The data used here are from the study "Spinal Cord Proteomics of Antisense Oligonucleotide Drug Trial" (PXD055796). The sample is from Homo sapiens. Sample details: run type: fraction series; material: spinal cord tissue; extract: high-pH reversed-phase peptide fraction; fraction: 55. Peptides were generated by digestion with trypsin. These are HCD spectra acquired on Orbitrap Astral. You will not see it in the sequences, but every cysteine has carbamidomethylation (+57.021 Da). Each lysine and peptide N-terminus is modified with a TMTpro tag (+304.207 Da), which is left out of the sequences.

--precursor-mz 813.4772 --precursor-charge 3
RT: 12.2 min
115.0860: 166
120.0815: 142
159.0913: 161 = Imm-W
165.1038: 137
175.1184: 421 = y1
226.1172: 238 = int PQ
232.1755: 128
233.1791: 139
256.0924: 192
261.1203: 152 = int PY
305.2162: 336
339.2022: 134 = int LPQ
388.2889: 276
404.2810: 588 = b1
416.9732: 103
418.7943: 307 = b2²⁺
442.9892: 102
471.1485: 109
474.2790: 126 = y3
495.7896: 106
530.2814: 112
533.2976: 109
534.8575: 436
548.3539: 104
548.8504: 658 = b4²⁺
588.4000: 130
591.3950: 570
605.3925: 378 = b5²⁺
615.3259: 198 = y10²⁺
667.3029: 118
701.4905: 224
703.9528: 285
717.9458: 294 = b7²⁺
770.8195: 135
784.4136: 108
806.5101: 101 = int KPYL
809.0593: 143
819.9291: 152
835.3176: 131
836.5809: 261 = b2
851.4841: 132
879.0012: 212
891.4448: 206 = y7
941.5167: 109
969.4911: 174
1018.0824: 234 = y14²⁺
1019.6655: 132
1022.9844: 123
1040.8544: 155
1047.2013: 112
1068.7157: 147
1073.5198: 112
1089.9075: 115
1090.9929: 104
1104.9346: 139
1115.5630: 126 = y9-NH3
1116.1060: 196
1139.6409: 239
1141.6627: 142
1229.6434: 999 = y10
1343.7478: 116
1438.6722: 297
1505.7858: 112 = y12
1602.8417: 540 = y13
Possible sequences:
1. VKPYLPQICGTVLWR: 99%
Monoisotopic mass: 2437.4165 Da | Precursor error: -2.8 ppm | Intensity explained: 46% | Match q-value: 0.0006 | Protein match: Splicing factor 3B subunit 1 (SF3B1, O75533) | Position in protein: 925-939 | Species: Homo sapiens | Precursor neutral mass: 2437.410 Da | Order not fixed by the main ion series: P6-Q7, C9-V12, L13-W14